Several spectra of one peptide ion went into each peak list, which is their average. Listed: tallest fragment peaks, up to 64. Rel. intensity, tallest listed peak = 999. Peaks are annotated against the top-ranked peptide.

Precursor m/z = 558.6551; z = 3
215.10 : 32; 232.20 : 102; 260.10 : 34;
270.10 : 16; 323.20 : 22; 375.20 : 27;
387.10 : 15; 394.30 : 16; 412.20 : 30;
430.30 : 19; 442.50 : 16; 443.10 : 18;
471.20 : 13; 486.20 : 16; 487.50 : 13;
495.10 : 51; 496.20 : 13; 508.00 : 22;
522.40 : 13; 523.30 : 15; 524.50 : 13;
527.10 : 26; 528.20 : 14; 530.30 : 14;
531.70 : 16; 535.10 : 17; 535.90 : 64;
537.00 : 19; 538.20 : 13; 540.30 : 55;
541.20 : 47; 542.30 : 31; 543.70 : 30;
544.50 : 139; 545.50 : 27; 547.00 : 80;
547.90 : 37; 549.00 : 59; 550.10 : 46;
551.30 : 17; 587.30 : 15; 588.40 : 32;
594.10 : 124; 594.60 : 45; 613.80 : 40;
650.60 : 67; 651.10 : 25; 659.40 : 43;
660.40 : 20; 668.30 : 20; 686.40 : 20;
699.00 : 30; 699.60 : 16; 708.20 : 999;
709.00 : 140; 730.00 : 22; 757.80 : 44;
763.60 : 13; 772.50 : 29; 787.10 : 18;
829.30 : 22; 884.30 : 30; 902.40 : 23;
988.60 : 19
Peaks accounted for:
y5	588.40
y6	659.40
y7	772.50
y10^2	544.50
y11^2	594.10
y12^2	650.60
y13^2	708.20
b2	260.10
b3	375.20
b8	902.40
a2	232.20
y6+i	660.40
Rank 1: C(cam)VDLVVSELATVIKK, probability 99%
PTMs: carbamidomethylation on C1 | Elemental formula: C74H132N18O23S | Cleavages seen: 7 of 14 | Stretches of unproven order: C1-V2, V6-E8, T11-K15

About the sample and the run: The sample under study is from Rattus norvegicus. Fragmentation by CID. Low-resolution MS/MS; allow 0.5 m/z on fragment masses.